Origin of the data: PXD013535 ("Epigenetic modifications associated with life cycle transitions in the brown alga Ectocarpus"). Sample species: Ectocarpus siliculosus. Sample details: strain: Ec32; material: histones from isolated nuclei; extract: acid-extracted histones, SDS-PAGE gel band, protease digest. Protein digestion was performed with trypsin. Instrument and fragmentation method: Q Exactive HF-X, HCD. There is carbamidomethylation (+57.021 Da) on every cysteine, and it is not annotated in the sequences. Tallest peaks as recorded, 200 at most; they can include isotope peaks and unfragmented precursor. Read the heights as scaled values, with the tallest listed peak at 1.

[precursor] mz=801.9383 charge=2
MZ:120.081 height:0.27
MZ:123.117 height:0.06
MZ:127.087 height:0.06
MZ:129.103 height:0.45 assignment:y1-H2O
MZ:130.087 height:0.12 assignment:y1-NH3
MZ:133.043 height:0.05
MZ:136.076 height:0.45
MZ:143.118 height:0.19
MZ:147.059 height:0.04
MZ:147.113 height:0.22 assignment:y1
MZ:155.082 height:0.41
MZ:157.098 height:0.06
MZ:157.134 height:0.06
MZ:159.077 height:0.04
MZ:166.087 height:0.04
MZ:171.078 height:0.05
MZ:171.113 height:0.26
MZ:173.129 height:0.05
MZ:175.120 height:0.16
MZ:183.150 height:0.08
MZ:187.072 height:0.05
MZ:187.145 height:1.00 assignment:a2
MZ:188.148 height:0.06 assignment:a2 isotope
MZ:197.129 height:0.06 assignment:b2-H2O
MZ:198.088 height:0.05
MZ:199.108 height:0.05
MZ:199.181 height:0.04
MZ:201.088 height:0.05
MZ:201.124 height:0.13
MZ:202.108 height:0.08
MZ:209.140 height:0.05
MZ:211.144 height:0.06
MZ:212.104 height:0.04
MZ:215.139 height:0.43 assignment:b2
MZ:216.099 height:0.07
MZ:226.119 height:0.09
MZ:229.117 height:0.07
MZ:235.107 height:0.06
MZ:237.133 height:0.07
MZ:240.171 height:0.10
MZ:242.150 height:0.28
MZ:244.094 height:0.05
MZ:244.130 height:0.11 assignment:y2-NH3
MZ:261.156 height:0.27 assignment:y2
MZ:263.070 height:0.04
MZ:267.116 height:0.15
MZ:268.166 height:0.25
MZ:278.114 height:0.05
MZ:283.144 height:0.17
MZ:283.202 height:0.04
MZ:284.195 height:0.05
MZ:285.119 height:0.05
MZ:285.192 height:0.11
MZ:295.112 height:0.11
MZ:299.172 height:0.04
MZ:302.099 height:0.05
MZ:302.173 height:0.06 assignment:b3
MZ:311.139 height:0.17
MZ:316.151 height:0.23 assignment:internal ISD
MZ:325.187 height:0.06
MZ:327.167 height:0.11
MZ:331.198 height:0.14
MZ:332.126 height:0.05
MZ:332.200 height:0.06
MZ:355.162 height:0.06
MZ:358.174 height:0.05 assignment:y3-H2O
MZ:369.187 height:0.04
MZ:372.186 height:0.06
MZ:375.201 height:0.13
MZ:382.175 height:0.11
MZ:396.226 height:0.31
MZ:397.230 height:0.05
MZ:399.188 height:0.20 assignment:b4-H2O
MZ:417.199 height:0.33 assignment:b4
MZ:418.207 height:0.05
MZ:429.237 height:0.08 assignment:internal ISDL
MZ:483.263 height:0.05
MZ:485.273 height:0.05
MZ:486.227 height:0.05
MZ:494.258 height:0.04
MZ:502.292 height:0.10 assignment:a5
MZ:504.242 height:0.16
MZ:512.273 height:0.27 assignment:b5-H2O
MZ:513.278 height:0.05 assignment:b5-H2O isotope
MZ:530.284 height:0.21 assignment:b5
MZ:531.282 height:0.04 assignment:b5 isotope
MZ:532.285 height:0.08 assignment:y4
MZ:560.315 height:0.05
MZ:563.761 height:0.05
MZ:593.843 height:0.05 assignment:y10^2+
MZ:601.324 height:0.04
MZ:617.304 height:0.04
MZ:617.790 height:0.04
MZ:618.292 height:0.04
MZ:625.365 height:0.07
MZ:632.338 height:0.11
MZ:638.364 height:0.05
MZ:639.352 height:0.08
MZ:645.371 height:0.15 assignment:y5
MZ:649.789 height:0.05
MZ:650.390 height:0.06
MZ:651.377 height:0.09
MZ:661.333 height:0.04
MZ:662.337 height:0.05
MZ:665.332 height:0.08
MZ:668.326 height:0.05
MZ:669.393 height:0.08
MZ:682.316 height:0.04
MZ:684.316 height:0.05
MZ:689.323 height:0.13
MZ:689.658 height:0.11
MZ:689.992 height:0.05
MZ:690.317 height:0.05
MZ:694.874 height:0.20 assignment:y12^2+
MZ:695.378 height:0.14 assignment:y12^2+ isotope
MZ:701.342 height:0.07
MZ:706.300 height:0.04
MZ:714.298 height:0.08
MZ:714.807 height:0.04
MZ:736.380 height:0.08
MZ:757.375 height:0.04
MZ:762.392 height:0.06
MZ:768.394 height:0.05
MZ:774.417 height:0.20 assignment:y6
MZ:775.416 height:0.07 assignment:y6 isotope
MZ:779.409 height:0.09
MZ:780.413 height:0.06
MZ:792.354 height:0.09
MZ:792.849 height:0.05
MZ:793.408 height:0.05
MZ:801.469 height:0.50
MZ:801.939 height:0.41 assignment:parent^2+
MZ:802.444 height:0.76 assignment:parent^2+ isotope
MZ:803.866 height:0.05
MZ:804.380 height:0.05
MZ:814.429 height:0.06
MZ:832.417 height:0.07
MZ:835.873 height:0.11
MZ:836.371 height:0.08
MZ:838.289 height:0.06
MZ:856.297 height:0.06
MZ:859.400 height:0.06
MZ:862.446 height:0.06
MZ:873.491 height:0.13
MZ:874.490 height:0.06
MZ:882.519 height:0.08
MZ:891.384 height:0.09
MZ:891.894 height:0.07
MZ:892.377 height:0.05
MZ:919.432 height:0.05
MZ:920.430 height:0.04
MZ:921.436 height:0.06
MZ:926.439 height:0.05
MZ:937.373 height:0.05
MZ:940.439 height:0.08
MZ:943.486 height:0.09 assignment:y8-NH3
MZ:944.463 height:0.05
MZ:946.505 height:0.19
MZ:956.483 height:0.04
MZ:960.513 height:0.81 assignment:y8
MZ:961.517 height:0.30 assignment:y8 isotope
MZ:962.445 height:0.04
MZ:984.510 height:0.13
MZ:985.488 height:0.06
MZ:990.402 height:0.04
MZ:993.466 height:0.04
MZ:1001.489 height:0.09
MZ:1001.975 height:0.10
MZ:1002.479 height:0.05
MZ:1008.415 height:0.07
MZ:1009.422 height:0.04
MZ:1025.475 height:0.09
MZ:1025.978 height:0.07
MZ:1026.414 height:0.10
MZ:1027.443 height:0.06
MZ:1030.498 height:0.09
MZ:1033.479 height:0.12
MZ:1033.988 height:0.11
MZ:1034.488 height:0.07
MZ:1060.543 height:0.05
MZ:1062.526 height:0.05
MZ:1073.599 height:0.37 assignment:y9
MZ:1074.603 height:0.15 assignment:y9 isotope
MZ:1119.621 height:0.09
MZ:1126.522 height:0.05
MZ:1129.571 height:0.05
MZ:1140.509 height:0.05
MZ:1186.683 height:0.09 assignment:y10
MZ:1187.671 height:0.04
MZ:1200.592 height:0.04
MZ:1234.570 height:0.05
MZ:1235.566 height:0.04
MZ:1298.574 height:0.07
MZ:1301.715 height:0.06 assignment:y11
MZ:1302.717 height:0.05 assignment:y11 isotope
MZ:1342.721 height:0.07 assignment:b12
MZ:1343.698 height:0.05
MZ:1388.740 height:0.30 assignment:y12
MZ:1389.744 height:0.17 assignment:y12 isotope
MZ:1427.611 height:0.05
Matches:
- TISDLISVELRDNK: very strong, 99%
PTMs: none
Calculated monoisotopic mass: 1601.8625 Da
Bonds covered: 10 of 13
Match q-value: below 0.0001
Source protein: Large ribosomal subunit protein uL6c (rpl6, D1J738)
Position in protein: 36-49
Organism: Ectocarpus siliculosus
Observed mass: 1601.862 Da
Order taken from the database: T1-I2, S7-V8, R11-D12
Likely interfering peptide: GGSTGYDM(+15.99)AVALPGLQSGVEGDAEM(+15.99)FKENNK, 4+, precursor 801.87. Ions: y3 375.201, y4 504.242, y5 632.338, y6 779.409, y7 926.439, y9 1126.522, y11 1298.574, y12 1427.611